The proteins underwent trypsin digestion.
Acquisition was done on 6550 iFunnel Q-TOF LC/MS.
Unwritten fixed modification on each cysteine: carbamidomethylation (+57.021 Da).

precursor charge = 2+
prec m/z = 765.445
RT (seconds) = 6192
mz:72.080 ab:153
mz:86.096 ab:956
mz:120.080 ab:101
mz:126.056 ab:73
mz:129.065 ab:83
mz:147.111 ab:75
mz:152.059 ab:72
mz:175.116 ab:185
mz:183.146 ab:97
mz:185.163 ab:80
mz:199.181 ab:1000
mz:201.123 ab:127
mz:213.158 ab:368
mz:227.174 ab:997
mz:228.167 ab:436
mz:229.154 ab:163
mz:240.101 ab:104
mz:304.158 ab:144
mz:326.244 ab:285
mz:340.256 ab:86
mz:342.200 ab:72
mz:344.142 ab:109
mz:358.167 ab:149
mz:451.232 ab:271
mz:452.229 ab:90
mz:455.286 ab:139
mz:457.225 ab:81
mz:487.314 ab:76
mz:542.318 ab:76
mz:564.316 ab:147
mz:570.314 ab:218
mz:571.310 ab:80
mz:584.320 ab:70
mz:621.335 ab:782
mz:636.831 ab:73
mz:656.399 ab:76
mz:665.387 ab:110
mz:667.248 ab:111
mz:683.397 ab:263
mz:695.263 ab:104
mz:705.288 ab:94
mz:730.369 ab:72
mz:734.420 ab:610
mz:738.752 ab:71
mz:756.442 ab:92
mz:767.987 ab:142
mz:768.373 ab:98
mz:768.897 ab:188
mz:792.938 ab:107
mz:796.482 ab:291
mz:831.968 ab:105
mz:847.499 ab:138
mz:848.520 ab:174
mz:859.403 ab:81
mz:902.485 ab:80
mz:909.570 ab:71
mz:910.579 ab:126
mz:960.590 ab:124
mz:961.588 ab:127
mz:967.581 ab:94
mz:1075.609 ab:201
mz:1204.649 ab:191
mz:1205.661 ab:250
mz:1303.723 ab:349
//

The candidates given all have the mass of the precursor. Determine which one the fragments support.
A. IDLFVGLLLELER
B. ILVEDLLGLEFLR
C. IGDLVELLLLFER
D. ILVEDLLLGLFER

Which one? D, ILVEDLLLGLFER.

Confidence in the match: secure
Marked peaks: 72.080 -> immonium V | 86.096 -> immonium L/I | 120.080 -> immonium F | 175.116 -> y1 | 185.163 -> int. LV-CO | 199.181 -> a2 | 213.158 -> int. LV | 227.174 -> b2 | 304.158 -> y2 | 326.244 -> b3 | 340.256 -> int. LLL | 342.200 -> int. LVE | 344.142 -> int. VED | 451.232 -> y3 | 455.286 -> b4 | 542.318 -> a5 | 564.316 -> y4 | 570.314 -> b5 | 621.335 -> y5 | 665.387 -> b6-H2O | 683.397 -> b6 | 734.420 -> y6 | 756.442 -> precursor-H2O++ | 796.482 -> b7 | 847.499 -> y7 | 909.570 -> b8 | 960.590 -> y8 | 961.588 -> y8 isotope | 1075.609 -> y9 | 1204.649 -> y10 | 1205.661 -> y10 isotope | 1303.723 -> y11